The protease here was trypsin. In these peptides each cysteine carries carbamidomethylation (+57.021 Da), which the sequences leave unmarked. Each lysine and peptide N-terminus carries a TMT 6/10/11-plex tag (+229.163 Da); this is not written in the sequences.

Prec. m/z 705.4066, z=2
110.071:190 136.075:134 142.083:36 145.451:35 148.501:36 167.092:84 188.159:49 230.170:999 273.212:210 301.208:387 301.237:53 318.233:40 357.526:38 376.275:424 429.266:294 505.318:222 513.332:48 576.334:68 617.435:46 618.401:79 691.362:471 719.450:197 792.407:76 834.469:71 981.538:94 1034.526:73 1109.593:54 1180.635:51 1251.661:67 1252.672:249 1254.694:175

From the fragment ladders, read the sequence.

Converting the precursor at m/z 705.4066 (2+) to neutral mass gives 1408.799 Da.

In the y series, reading runs from the C-terminus and begins at water plus a proton (19.018):
y1 376.275: +357.257 = K(+229.16)
y2 505.318: +129.043 = perhaps E
y3 618.401: +113.083 = L/I
y4 719.450: +101.049 = T
y5 834.469: +115.019 = D
y6 981.538: +147.069 = F
y7 1109.593: +128.055 = Q
Final y -> MH+: 300.21 = A with the terminal +229.16

b ions: N-terminus first, starting mass one proton (1.007):
b1 301.208: +300.201 = A with the terminal +229.16
b2 429.266: +128.058 = Q
b3 576.334: +147.068 = F
b4 691.362: +115.028 = D
b5 792.407: +101.045 = T
b7 1034.526: +242.119 = a gap that may be E + L/I, or N + Q (this step gives no order)
From the final b ion to the full peptide (MH+, water subtracted): 357.27 = K(+229.16)

Partial sequence: AQFDTL[129.043 Da]K. Leu and Ile weigh the same, so both are written L.

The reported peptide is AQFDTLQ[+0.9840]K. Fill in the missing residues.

129.043 = Q[+0.9840] (calculated 129.043)
Peptide mass: 1408.797 Da (calculated).

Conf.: very high
Interpreted peaks: 230.170 -> tag ion, 691.362 -> b4, 376.275 -> y1, 301.208 -> b1, 429.266 -> b2, 505.318 -> y2, 273.212 -> a1, 719.450 -> y4, 981.538 -> y6, 618.401 -> y3, 792.407 -> b5, 1034.526 -> b7, 834.469 -> y5, 576.334 -> b3, 1109.593 -> y7